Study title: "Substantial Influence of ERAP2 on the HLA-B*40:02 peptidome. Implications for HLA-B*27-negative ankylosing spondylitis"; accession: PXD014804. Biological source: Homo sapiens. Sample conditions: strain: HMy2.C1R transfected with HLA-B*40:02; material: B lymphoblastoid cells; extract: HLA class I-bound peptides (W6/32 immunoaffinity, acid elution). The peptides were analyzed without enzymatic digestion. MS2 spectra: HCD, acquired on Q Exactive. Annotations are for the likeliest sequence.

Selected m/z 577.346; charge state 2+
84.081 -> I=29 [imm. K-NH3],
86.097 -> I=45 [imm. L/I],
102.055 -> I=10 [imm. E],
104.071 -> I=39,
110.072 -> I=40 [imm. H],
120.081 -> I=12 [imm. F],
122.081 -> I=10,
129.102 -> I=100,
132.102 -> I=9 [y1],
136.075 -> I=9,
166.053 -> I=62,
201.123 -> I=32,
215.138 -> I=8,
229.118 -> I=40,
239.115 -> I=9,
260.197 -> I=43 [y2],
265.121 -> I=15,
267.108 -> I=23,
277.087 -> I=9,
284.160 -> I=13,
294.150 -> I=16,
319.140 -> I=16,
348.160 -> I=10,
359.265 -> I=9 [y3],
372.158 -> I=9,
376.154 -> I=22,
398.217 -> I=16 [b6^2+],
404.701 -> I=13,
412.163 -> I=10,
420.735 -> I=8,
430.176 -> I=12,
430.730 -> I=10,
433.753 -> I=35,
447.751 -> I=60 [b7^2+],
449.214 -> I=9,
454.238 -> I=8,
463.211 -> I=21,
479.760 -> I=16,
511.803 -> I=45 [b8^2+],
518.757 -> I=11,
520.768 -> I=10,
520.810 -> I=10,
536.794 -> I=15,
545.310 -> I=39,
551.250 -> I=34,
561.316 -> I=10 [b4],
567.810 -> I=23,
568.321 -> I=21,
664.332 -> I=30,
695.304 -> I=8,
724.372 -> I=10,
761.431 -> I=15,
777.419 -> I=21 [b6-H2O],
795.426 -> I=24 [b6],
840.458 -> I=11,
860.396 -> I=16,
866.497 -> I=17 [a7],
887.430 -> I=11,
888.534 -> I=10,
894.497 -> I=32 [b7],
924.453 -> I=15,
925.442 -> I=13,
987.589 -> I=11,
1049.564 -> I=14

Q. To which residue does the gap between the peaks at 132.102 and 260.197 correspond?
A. The step is 128.095; lysine (K) has residue mass 128.095 and matches it.

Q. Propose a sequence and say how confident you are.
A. REKFPHVKL
Confidence in the match: highly likely
Likely co-fragmented peptide: HEYPYGIKM[Oxidation]/2 at m/z 577.27, with 166.053: y1, 267.108: b2, 294.150: y2, 430.176: b3, 724.372: y6, 860.396: b7, 887.430: y7